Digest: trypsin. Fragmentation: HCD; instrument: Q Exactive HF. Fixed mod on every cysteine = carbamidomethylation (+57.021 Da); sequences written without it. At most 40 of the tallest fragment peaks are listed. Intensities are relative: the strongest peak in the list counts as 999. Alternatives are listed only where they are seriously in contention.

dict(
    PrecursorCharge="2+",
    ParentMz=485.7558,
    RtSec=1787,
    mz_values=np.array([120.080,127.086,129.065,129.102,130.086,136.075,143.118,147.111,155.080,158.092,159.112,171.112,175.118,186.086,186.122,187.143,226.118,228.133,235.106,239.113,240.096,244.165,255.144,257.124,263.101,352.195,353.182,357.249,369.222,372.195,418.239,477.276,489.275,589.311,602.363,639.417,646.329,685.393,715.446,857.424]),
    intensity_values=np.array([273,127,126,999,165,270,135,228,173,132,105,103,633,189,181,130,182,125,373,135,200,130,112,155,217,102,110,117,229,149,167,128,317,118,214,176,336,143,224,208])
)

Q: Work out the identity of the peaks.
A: 175.12 [y1], 646.33 [y6], 136.08 [imm. Y], 369.22 [y3], 857.42 [y9], 372.20 [y7^2], 143.12 [a2], 158.09 [y1-NH3], 228.13 [b3], 589.31 [y5], 255.14 [y2-NH3], 171.11 [b2], 352.20 [y3-NH3]

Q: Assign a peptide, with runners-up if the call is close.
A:
  LGGPGGYPPR	0.99